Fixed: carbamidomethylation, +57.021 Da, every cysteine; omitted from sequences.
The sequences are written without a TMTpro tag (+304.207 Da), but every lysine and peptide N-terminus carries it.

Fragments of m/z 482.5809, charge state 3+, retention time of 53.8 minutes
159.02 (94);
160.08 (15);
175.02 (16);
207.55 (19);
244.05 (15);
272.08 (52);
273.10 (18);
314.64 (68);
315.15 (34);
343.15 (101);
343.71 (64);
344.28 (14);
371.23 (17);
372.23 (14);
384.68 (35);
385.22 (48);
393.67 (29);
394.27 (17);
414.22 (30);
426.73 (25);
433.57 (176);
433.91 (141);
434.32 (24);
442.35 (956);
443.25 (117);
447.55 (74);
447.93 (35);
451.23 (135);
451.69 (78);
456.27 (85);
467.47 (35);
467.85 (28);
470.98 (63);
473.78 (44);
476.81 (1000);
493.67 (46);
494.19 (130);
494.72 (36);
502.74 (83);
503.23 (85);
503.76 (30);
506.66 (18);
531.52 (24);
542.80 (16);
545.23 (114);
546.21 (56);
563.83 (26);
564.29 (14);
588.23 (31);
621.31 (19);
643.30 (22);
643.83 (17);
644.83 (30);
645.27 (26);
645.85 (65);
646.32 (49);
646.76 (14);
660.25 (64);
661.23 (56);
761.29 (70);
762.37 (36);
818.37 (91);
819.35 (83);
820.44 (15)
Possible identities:
#1 HWGTDCLPR 99%
Modifications: only the fixed ones | Monoisotopic mass: 1444.7206 Da | Precursor mass error: +0.2 ppm | Matched intensity: 62% | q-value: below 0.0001 | Protein: asparagine synthase (glutamine-hydrolyzing) (KY5_0162c, A0A291Q0G2) | Species: Streptomyces formicae
Labelled peaks: 476.81 is precursor-H2O+++ | 442.35 is b1 or b5-H2O++ | 451.23 is b5++ | 494.19 is y8-NH3++ or y8-H2O++ | 545.23 is y4 | 343.15 is b3++ | 159.02 is immonium W | 818.37 is y7 | 503.23 is y8++ | 761.29 is y6 | 314.64 is b2++ | 660.25 is y5 | 546.21 is y4 13C | 272.08 is y2 | 385.22 is y3 | 762.37 is y6 13C | 414.22 is a1 | 393.67 is b4++

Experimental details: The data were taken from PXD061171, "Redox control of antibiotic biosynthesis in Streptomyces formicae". The analysed material came from Streptomyces formicae. The sample: material: whole-cell biomass; medium: SFM agar; time: 5 days growth. Proteolysis was carried out with trypsin. The peptide ions were fragmented by CID; the mass spectrometer was Orbitrap Eclipse. The fragment scans are low resolution (about ±0.5 m/z).